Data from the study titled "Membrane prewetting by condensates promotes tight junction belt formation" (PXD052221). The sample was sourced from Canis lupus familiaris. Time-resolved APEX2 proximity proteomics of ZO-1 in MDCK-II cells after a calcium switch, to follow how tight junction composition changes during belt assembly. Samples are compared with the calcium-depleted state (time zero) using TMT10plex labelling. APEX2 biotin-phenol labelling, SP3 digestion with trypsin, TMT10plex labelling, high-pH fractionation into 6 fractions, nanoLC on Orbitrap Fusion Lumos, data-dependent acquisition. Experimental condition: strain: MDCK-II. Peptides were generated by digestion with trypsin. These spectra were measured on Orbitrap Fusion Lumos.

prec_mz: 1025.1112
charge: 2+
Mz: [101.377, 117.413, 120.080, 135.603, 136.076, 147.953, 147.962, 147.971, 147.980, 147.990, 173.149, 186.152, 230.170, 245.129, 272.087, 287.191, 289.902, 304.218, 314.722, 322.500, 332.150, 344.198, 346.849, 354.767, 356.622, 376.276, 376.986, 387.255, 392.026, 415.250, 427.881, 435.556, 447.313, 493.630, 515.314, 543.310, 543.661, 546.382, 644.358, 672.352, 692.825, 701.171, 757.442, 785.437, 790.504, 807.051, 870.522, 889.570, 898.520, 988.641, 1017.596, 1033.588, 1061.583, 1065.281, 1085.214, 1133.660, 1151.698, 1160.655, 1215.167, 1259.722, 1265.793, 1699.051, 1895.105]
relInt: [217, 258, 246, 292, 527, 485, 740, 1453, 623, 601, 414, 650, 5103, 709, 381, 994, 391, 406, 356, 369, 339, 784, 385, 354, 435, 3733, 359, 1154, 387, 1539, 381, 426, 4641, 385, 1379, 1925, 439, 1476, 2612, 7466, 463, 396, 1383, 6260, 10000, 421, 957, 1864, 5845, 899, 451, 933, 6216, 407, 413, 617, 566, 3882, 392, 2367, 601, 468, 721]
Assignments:
376.28	y1
447.31	y2
546.38	y3
790.50	y5
889.57	y6
988.64	y7
1151.70	y8
287.19	b1
415.25	b2
543.31	b3
672.35	b4
785.44	b5
898.52	b6
1061.58	b7
1160.66	b8
1259.72	b9
387.26	a2
515.31	a3
644.36	a4
757.44	a5
870.52	a6
1033.59	a7
245.13	int PF
344.20	int VPF
120.08	imm F
136.08	imm Y
230.17	tag ion
Interpretation: [TMT6plex]-GQQELLYVVPFVAK[TMT6plex], very high, 99%
Modified residues: a TMT 6/10/11-plex tag on the N-terminus and a TMT 6/10/11-plex tag on K14
Error: +0.1 ppm
Matched intensity: 82%
Backbone bonds with an ion: 12 of 13
Taxon: Canis lupus
Precursor neutral mass: 2048.208 Da
Order not shown by the fragments: P10-F11